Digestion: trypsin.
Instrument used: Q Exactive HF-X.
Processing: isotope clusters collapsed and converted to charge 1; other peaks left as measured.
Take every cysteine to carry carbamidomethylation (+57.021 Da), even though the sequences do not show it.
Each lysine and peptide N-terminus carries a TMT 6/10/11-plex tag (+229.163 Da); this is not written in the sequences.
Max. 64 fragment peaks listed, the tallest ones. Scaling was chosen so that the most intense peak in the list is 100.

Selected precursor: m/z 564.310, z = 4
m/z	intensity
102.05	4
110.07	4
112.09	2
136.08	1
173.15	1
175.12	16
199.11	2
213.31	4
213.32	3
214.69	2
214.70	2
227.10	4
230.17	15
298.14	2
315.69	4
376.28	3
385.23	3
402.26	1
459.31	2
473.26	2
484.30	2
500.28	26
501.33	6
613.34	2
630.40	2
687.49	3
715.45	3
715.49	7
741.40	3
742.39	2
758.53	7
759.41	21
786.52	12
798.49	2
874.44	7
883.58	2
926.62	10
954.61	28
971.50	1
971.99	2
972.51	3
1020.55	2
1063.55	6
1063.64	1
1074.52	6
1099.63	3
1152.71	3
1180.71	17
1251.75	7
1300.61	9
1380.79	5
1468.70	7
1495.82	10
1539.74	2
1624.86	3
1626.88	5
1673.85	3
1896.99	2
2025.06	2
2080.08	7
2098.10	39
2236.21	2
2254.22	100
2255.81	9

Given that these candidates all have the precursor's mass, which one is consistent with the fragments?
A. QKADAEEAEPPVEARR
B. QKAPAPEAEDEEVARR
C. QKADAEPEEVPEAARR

B
Matches (b and y ions) = 10 for A, 20 for B and 8 for C.

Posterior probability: 99%
Fragment matches: 102.05 (imm E), 112.09 (imm R-NH3), 175.12 (y1), 199.11 (PE-CO internal), 227.10 (PE internal), 230.17 (intact tag), 298.14 (APE internal), 315.69 (y5(2+)), 385.23 (y3-NH3), 402.26 (y3), 484.30 (y4-NH3), 501.33 (y4), 613.34 (y5-NH3), 687.49 (a2), 715.49 (b2), 741.40 (y6-H2O), 742.39 (y6-NH3), 758.53 (a3), 759.41 (y6), 786.52 (b3), 874.44 (y7), 883.58 (b4), 926.62 (a5), 954.61 (b5), 1074.52 (y9), 1152.71 (a7), 1180.71 (b7), 1251.75 (b8), 1300.61 (y11), 1380.79 (b9), 1468.70 (y13), 1495.82 (b10), 1539.74 (y14), 1624.86 (b11), 1896.99 (y15), 2254.22 (precursor)